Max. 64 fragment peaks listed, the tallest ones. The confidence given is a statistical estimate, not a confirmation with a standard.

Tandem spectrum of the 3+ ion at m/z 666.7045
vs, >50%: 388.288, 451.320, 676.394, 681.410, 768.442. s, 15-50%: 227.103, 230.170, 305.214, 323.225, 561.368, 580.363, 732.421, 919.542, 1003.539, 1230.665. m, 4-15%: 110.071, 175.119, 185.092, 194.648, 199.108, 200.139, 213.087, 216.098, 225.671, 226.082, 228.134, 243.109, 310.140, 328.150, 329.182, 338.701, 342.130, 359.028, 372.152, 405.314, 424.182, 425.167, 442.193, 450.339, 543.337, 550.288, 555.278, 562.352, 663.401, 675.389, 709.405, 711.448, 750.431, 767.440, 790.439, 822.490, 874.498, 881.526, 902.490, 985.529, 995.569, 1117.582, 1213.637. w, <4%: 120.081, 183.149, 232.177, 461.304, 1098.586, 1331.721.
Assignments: 185.09 is int(DP-CO); 199.11 is int(PE-CO); 200.14 is int(NL-CO); 213.09 is int(DP); 216.10 is int(TN); 227.10 is int(PE); 228.13 is int(NL); 305.21 is tag ion; 310.14 is int(PET-H2O); 328.15 is int(PET); 329.18 is int(TNL); 338.70 is b3++; 342.13 is int(DPE); 405.31 is a1+; 442.19 is int(PETN); 451.32 is y1+; 550.29 is b7-H2O++; 555.28 is int(PETNL); 561.37 is b2+; 562.35 is y2-H2O+; 580.36 is y2+; 663.40 is y3-H2O+; 676.39 is b3+; 681.41 is y3+; 750.43 is y4-H2O+; 768.44 is y4+; 874.50 is a5+; 881.53 is y5+; 902.49 is b5+; 985.53 is b6-H2O+; 995.57 is y6+; 1003.54 is b6+; 1117.58 is b7+; 1213.64 is b8-NH3+; 1230.67 is b8+
Candidate sequences:
1) K(+304.21)QDPETNLSTEK(+304.21), probability 98%
Formula: C73[13C]14H146N18[15N]4O30
Cleavages seen: 9 of 11
Measured neutral mass: 1997.092 Da
Order taken from the database: K1-Q2, P4-E5

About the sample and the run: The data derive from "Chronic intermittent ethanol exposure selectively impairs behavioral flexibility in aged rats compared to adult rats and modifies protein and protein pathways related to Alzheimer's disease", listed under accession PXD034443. The sample was taken from Rattus norvegicus. Conditions of this sample: material: hippocampus; time: young adult (8 weeks old at start); tmt mix: ethanol gavage and water gavage rats; fraction: 15. Enzyme used for proteolysis: trypsin. The data come from Q Exactive HF.